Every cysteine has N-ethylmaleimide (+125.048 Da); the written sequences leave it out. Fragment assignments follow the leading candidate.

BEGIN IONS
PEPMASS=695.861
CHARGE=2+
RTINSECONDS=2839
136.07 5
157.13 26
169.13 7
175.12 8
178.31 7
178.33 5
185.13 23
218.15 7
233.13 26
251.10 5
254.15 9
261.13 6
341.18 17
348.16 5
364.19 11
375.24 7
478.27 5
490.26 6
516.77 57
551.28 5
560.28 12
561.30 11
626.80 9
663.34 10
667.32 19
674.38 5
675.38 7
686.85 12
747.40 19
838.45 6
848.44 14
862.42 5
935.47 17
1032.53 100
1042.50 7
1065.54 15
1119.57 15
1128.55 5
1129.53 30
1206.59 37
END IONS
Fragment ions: 157.13 = a2, 175.12 = y1, 185.13 = b2, 254.15 = b3-H2O, 341.18 = b4-H2O, 375.24 = y3, 490.26 = y4, 516.77 = y10 2+, 551.28 = y11-H2O 2+, 560.28 = y11 2+, 686.85 = p-H2O 2+, 747.40 = y7, 848.44 = y8, 935.47 = y9, 1032.53 = y10, 1119.57 = y11, 1206.59 = y12
Possible sequences:
1) ALSSPSTGSLDSIR: firm
Theoretical neutral mass: 1389.7100 Da | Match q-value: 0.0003 | Precursor neutral mass: 1389.707 Da | Specificity: one end was not made by the enzyme | Order taken from the database: A1-L2, G8-L10, S12-I13

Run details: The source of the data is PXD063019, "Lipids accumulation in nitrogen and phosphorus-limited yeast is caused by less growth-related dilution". The study's record names Yarrowia lipolytica and Rhodotorula toruloides. Recorded for this sample: strain: IFO0880; material: cells; method: label-free data-dependent acquisition, Orbitrap Fusion Lumos. The peptides result from digestion with trypsin. Fragmentation used: HCD.